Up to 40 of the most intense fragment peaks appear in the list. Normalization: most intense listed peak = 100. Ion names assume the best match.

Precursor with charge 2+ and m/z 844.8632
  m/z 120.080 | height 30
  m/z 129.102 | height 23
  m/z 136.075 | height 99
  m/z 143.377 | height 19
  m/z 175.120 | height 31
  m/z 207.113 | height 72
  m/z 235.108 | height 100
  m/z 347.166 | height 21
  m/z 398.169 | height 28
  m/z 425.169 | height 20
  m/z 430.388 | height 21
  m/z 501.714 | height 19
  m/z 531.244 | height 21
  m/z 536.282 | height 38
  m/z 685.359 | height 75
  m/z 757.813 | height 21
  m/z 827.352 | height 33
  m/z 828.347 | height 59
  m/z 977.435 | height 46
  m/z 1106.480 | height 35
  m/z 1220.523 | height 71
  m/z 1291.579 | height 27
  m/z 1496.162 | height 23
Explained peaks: y1 = 175.120 | y3 = 347.166 | y7 = 685.359 | y9 = 977.435 | y10 = 1106.480 | y11 = 1220.523 | y12 = 1291.579 | b2 = 235.108 | b3 = 398.169 | a2 = 207.113 | immonium Y = 136.075
Proposed sequence: AYYANEEM(+31.99)PAGLGDR (very likely, 90%)
Modifications: dioxidation on M8; Calculated monoisotopic mass: 1687.7148 Da; Share of listed intensity explained: 65%; Backbone bonds with an ion: 8 of 14; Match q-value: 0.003; Protein match: Uncharacterized protein (SAMN05444388_103401, A0A1M5LAX0); Protein positions: 59-73; Stretches of unproven order: A1-Y2, E7-M8, P9-L12, G13-D14

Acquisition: Sample: Flavobacterium johnsoniae. Sample conditions: strain: CJ1827 (streptomycin-resistant derivative of ATCC 17061); material: cell lysate; medium: Casitone Yeast Extract (CYE); extract: anti-GFP co-immunoprecipitation after DSSO cross-linking. The digesting enzyme was trypsin. The measurements were made on Q Exactive Plus. Charge deconvolution was applied to those fragments whose charge was readable.